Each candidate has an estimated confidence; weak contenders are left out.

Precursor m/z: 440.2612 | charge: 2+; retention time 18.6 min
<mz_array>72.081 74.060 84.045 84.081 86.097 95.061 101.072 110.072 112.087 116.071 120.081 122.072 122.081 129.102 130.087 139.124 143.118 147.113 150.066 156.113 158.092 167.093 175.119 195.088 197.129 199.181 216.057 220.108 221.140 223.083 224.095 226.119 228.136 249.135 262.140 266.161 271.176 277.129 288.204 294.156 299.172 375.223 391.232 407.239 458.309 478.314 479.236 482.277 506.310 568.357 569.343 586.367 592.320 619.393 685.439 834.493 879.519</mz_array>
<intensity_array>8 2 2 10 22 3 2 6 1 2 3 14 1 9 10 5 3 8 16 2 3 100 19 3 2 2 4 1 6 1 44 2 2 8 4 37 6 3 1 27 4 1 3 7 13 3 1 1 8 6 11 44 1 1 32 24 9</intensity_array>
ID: H(+57.02)VQGILR
Confidence: 50%
Next best: (+57.02)-HVQGILR, 40%
The peaks do not settle the modification site.
Protein: Small nuclear ribonucleoprotein G (Snrpg, P62309); Neutral mass: 878.508 Da
Peaks accounted for for the first candidate: 72.081 -> Imm-V; 84.045 -> Imm-Q-17; 86.097 -> Imm-L/I; 101.072 -> Imm-Q; 110.072 -> Imm-H; 112.087 -> Imm-R-17; 158.092 -> y_1-17; 167.093 -> a_1; 175.119 -> y_1; 228.136 -> internal VQ; 266.161 -> a_2; 271.176 -> y_2-17; 288.204 -> y_2; 294.156 -> b_2; 299.172 -> internal QGI; 458.309 -> y_4; 479.236 -> b_4; 569.343 -> y_5-17; 586.367 -> y_5; 592.320 -> b_5; 685.439 -> y_6; 879.519 -> prec

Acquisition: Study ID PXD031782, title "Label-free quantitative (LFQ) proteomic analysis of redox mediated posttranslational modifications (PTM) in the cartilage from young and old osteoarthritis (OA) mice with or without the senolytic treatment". The sample is from Mus musculus. Recorded for this sample: strain: C57BL/6; material: knee joint cartilage; health: osteoarthritis (anterior cruciate ligament transection). enzyme=trypsin. Measurements were performed with Q Exactive HF as the instrument.